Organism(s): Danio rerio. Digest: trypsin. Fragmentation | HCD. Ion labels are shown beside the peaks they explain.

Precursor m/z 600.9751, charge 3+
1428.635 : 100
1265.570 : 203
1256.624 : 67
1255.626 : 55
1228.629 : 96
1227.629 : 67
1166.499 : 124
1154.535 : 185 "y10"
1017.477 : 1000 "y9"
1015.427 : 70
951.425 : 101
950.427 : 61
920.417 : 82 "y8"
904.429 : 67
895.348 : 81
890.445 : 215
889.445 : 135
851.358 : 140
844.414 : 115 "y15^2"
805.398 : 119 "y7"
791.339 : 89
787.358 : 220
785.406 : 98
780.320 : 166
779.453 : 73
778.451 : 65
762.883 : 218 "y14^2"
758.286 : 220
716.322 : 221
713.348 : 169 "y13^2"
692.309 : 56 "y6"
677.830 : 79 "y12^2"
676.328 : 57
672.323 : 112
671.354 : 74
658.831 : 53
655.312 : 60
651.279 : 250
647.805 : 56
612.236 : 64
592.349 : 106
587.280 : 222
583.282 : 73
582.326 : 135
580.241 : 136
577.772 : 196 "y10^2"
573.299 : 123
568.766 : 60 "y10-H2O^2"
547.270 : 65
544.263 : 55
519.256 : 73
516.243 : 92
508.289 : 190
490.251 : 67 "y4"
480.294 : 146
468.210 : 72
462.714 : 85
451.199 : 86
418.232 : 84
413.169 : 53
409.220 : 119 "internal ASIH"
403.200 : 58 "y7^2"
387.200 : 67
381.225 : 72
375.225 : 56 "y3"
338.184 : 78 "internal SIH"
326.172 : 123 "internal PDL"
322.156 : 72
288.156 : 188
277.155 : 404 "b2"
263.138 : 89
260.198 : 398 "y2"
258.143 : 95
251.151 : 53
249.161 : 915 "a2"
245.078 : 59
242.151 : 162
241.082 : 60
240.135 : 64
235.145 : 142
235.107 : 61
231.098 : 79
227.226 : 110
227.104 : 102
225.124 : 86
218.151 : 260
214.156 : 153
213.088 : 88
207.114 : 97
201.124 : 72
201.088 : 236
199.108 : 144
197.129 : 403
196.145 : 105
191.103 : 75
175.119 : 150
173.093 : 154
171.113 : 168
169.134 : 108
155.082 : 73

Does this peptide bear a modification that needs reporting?
No modifications to list.

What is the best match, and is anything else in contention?
1. IYVASIHPDLSDDDIK (secure)

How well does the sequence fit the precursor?
Calculated m/z: 600.9720; error: +5.2 ppm.